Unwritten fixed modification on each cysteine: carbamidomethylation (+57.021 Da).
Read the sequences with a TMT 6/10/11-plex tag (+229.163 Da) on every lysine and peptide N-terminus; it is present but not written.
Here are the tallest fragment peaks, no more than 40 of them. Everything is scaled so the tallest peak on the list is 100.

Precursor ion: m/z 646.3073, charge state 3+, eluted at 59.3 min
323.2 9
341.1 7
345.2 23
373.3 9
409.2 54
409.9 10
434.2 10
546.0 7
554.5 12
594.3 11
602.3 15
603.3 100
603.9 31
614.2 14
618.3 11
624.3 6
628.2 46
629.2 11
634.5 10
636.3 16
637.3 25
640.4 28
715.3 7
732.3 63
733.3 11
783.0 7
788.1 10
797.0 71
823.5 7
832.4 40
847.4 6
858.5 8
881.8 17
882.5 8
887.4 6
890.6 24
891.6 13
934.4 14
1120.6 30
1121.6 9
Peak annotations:
ion	m/z
y6	618.3
y7	732.3
y8	847.4
y9	934.4
y11	1120.6
b4^2+	323.2
b6^2+	409.2
b9^2+	546.0
b10^2+	603.3
b15^2+	832.4
b16^2+	881.8
y7-17	715.3
b7-17	887.4
b10-18^2+	594.3
b15-18^2+	823.5
y3 or b1	345.2
y16^2+ or b14^2+	797.0
precursor-18^3+	640.4
y7 isotope	733.3
y11 isotope	1121.6
Peptide matches: {"DSGRGDSVSDNGSEAVR": "99%"}
Calculated mass: 1935.9085 Da; Error: -4.4 ppm; Taxon: Rattus norvegicus; Order not fixed by the main ion series: D1-R4, G5-D6, S7-V8, G12-A15

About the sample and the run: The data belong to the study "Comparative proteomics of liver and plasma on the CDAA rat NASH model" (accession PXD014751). Source organism: Rattus norvegicus. The peptides result from digestion with trypsin. Run on Orbitrap Fusion Lumos, fragmented with CID. Fragment masses are of low resolution, good to about 0.5 m/z.